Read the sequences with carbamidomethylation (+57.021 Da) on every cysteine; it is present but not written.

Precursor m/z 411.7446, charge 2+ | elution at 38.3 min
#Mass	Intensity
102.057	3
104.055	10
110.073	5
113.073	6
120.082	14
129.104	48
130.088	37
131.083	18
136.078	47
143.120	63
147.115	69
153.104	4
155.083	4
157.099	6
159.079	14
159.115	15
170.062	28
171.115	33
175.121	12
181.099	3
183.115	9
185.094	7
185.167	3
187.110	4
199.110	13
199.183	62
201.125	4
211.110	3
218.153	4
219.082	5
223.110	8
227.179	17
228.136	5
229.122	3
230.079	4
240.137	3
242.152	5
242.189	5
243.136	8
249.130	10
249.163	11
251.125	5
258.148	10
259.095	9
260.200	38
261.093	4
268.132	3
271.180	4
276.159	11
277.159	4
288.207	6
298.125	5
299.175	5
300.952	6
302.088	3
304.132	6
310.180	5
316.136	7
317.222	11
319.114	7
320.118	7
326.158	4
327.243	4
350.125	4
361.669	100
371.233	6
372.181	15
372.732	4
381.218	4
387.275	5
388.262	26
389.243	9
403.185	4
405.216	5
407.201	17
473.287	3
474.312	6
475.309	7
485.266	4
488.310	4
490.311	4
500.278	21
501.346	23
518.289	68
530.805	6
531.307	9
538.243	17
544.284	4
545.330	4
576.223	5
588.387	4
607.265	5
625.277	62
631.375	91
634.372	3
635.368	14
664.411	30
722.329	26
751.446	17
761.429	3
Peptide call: ASYIAGIK
Estimated probability: 99%
PTMs: none; Calculated monoisotopic mass: 821.4647 Da; Error: +12.1 ppm; Share of listed intensity explained: 28%; Residues the ladder does not order: none
Peak annotations: 147.115 is y1, 260.200 is y2, 317.222 is y3, 388.262 is y4, 501.346 is y5, 664.411 is y6, 751.446 is y7, 159.079 is b2, 129.104 is y1-H2O, 130.088 is y1-NH3, 242.189 is y2-H2O, 371.233 is y4-NH3, 304.132 is b3-H2O, 131.083 is a2, 242.152 is IAG internal, 405.216 is YIAG internal, 136.078 is immonium Y

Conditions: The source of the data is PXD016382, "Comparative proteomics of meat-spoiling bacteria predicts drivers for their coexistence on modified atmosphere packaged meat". Experimental condition: material: bacterial cells; medium: meat simulation medium; time: exponential growth phase. The peptides come from proteins digested with trypsin. The peptide ions were fragmented by HCD; the mass spectrometer was Q Exactive HF-X.